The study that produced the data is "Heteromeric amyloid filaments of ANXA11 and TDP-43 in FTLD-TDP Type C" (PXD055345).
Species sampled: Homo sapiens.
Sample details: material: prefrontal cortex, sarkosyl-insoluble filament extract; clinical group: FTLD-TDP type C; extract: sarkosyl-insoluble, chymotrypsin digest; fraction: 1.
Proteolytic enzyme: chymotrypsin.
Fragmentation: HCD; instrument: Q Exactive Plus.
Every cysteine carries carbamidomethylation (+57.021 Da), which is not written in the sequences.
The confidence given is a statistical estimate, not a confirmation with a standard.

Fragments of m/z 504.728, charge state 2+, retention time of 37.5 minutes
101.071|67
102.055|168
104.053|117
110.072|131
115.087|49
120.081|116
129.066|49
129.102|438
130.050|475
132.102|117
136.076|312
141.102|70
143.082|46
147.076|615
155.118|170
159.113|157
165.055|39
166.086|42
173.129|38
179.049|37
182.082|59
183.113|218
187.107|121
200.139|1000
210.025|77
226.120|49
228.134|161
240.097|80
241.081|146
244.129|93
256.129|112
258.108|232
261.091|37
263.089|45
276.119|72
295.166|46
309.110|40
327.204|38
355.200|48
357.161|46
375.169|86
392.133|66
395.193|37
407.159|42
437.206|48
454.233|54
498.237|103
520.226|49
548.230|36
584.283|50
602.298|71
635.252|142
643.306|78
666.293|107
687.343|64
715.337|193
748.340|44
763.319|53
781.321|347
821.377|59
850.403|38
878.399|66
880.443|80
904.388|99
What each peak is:
- 101.071: Imm-Q
- 102.055: Imm-E
- 104.053: Imm-M
- 129.066: y1-H2O+
- 130.050: y1-NH3+
- 147.076: y1+
- 200.139: a2+
- 228.134: b2+
- 244.129: int. DK
- 258.108: y2-H2O+
- 261.091: int. ME
- 263.089: int. MM
- 276.119: y2+
- 375.169: int. DKM
- 392.133: int. MME
- 407.159: y3+
- 454.233: b4-NH3+
- 520.226: int. KMME
- 584.283: b5-H2O+
- 602.298: b5+
- 666.293: y5+
- 781.321: y6+
Shortlist:
* NLDKMMEQ (confidence 99%)
Modifications: none
Elemental formula: C40H69N11O15S2
Calculated monoisotopic mass: 1007.4416 Da
Source protein: Dihydrolipoyl dehydrogenase, mitochondrial (DLD, P09622)
Location: 119-126
Measured neutral mass: 1007.441 Da
Specificity: one end was not made by the enzyme